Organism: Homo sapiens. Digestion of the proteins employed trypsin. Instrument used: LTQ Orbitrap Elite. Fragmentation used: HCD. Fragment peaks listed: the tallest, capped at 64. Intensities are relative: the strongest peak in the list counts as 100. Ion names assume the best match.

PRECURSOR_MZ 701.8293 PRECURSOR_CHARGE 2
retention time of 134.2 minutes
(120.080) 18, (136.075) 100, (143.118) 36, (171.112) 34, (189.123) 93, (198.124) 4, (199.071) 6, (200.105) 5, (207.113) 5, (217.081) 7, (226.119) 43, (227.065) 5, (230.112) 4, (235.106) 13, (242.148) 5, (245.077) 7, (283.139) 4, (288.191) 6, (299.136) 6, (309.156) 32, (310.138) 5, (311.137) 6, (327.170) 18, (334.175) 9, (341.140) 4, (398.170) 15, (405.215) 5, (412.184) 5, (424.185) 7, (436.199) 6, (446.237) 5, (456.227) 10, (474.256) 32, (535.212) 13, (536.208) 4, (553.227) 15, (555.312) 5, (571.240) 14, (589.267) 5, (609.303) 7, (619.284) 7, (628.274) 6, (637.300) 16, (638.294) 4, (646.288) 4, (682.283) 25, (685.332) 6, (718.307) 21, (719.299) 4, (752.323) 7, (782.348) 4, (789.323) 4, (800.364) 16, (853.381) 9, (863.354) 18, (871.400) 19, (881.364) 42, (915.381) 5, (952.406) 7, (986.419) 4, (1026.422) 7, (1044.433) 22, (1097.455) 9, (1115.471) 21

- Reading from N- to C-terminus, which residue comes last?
  V, that is, valine.

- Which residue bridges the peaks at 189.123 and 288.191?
  The gap comes to 99.068. The residue that fits is valine (V), residue mass 99.068.

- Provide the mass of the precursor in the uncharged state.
  In daltons, 1401.644, from (m/z − 1.00728) × 2.

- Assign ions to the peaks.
  189.123: y2 +AV | 288.191: y3 +V | 245.077: b2 +ED | 571.240: b5 +PQT | 718.307: b6 +F | 881.364: b7 +Y | 1044.433: b8 +Y | 1115.471: b9 +A | 171.112: y2-H2O | 227.065: b2-H2O | 553.227: b5-H2O | 863.354: b7-H2O | 1026.422: b8-H2O | 1097.455: b9-H2O | 217.081: a2 | 198.124: int PQ-CO | 207.113: int YA-CO | 226.119: int PQ | 230.112: int QT | 235.106: int YA | 242.148: int AVA | 311.137: int FY | 334.175: int YAV | 398.170: int YYA | 405.215: int YAVA | 412.184: int TFY | 637.300: int PQTFY | 800.364: int PQTFYY | 120.080: immonium F | 136.075: immonium Y

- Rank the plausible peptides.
  EDPQTFYYAVAV, very strong

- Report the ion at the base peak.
  The m/z 136.075 peak is immonium Y, meaning the immonium ion of tyrosine.

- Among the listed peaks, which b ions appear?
  b2, b5, b6, b7, b8 and b9.

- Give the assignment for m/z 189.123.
  That peak, m/z 189.123, is y2: the last 2 residues (AV), charge 1+.